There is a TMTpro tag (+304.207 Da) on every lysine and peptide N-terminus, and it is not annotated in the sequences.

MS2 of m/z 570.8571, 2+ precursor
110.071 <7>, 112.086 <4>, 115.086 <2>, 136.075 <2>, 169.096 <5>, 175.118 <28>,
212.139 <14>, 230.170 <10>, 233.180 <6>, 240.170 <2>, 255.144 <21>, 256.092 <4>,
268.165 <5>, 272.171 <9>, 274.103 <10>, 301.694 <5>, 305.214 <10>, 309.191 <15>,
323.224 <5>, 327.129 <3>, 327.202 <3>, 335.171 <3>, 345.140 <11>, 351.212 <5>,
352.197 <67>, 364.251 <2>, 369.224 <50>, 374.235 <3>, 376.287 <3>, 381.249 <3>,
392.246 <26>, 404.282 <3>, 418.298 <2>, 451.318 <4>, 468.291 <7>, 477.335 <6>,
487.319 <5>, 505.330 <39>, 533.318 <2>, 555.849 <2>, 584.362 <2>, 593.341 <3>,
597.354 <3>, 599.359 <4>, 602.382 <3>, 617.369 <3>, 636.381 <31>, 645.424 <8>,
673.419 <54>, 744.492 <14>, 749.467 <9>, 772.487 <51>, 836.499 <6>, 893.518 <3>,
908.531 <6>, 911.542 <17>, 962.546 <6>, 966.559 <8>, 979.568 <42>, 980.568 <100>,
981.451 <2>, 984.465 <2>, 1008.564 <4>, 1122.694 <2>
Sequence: SLPAVPPR (prob. 99%)
Modifications: only the fixed ones; Molecular formula: C46[13C]7H90N12[15N]2O13; Protein: Plasmalemma vesicle-associated protein (Plvap, Q91VC4); Organism: Mus musculus
Identified fragments: 112.086 -> imm. R-NH3 | 169.096 -> internal PA | 175.118 -> y1 | 255.144 -> y2-NH3 | 268.165 -> internal PAV | 272.171 -> y2 | 305.214 -> intact tag | 351.212 -> y3-H2O | 352.197 -> y3-NH3 | 364.251 -> a1 | 369.224 -> y3 | 381.249 -> internal LPAV | 392.246 -> b1 | 468.291 -> y4 | 477.335 -> a2 | 487.319 -> b2-H2O | 505.330 -> b2 | 602.382 -> b3 | 636.381 -> y6 | 645.424 -> a4 | 673.419 -> b4 | 744.492 -> a5 | 749.467 -> y7 | 772.487 -> b5

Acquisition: Organism: Mus musculus. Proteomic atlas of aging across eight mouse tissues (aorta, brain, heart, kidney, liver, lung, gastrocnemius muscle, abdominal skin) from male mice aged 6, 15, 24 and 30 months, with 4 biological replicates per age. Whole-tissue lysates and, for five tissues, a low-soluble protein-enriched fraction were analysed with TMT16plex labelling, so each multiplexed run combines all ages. Experimental condition: strain: C57BL/6J; genotype: wild type; mixed in run: ages 6, 15, 24 and 30 months. The proteins were cleaved with trypsin. Analysis was carried out on Orbitrap Fusion Lumos.